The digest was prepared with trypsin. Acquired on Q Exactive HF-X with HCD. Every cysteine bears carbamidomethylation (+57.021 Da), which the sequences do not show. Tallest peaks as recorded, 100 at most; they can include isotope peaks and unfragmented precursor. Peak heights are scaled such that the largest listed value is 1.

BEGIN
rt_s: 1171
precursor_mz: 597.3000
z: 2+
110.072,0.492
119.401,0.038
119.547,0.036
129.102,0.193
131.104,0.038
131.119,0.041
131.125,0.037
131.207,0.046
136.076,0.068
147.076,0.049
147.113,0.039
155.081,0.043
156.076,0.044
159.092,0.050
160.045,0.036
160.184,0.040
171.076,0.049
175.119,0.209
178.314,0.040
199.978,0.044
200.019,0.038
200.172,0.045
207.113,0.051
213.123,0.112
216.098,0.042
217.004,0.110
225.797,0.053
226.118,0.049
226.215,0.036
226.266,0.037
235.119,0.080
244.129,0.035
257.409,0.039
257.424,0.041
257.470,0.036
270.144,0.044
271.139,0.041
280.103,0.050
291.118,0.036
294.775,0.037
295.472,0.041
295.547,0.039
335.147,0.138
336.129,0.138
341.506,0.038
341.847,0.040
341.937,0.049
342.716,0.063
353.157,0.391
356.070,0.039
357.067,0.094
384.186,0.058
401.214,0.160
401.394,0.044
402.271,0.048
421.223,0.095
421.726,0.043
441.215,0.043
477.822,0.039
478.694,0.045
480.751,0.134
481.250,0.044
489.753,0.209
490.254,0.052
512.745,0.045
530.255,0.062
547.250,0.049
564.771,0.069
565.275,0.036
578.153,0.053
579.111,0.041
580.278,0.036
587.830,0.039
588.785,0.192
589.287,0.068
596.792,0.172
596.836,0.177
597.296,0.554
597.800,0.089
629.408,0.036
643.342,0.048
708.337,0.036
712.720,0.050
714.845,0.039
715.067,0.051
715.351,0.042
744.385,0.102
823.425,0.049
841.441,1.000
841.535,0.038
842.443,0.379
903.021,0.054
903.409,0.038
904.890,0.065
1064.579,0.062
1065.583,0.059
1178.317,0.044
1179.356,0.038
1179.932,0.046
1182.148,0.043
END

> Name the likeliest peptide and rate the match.
TNHPTLEPER
Conf.: secure
Not ruled out: none

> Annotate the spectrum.
175.119	y(1)+
401.214	y(3)+
530.255	y(4)+
643.342	y(5)+
744.385	y(6)+
841.441	y(7)+
421.223	y(7)++
489.753	y(8)++
216.098	b(2)+
353.157	b(3)+
384.186	y(3)-NH3+
823.425	y(7)-H2O+
480.751	y(8)-H2O++
335.147	b(3)-H2O+
336.129	b(3)-NH3+
588.785	p-NH3++
597.296	p++
235.119	internal HP
110.072	imm(H)
421.726	y(7)++ M+1
481.250	y(8)-H2O++ M+1
490.254	y(8)++ M+1
589.287	p-NH3++ M+1
597.800	p++ M+1
842.443	y(7)+ M+1

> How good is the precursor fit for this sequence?
The deviation from the calculated m/z of 597.2991 is +1.5 ppm.

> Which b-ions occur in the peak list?
b2 and b3.